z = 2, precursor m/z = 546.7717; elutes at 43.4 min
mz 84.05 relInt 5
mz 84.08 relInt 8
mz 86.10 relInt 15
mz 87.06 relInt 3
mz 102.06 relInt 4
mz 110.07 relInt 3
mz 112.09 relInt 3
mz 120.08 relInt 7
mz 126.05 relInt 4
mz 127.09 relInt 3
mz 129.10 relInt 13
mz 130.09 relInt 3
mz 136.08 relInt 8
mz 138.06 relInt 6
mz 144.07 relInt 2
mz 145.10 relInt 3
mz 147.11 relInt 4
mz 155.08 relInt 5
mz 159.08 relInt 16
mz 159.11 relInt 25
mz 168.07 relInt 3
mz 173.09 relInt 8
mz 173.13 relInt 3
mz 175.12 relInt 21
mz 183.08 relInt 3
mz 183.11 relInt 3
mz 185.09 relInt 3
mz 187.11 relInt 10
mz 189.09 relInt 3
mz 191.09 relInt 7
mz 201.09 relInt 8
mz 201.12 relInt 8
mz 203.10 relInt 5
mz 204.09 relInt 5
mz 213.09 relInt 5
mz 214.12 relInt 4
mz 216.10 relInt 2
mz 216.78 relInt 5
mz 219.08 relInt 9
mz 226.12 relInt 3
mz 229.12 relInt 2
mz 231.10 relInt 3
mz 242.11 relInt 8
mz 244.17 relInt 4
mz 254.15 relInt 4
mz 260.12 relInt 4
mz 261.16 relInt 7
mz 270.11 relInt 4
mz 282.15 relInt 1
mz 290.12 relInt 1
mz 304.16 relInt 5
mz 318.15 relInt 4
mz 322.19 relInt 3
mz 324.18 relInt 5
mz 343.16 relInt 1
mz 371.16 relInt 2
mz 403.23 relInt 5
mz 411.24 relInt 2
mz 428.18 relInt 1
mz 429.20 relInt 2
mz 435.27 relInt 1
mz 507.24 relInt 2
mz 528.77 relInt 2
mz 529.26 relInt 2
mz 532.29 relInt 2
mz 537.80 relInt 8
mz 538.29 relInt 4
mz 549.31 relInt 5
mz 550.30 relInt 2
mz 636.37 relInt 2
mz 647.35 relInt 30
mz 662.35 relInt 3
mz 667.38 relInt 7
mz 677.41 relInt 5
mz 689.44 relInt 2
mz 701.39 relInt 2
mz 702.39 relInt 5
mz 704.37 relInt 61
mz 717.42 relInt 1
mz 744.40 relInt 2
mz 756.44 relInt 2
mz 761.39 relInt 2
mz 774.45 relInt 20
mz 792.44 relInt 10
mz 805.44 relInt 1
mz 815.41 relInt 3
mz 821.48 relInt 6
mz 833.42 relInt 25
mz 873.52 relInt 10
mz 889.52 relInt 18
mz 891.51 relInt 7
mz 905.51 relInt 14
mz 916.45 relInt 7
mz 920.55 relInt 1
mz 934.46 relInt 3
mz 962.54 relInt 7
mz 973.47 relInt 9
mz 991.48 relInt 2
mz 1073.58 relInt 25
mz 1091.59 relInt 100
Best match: TGTEGPFVER (confidence 99%)
Protein's organism: Homo sapiens
Peak identities: {"175.12": "y1", "304.16": "y2", "403.23": "y3", "550.30": "y4", "647.35": "y5", "324.18": "y5(2+)", "704.37": "y6", "833.42": "y7", "934.46": "y8", "991.48": "y9", "159.08": "b2", "260.12": "b3", "532.29": "y4-18", "815.41": "y7-18", "916.45": "y8-18", "973.47": "y9-18", "242.11": "b3-18", "371.16": "b4-18", "428.18": "b5-18", "84.05": "E-18 immonium", "102.06": "E immonium", "112.09": "R-17 immonium", "120.08": "F immonium"}
Further peaks fit a co-eluting peptide: EAVDKNIFR, charge 2, m/z 546.30; its peaks: b2 201.09, y2 322.19, y3 435.27, y4 549.31, y5 677.41, y6 792.44, y7 891.51, y8 962.54

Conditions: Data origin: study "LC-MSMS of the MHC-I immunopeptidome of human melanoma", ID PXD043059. The biological material was derived from Homo sapiens. Sample conditions: extract: MHC class I immunoprecipitated peptides. Digestion enzyme: none used. Instrument = orbitrap.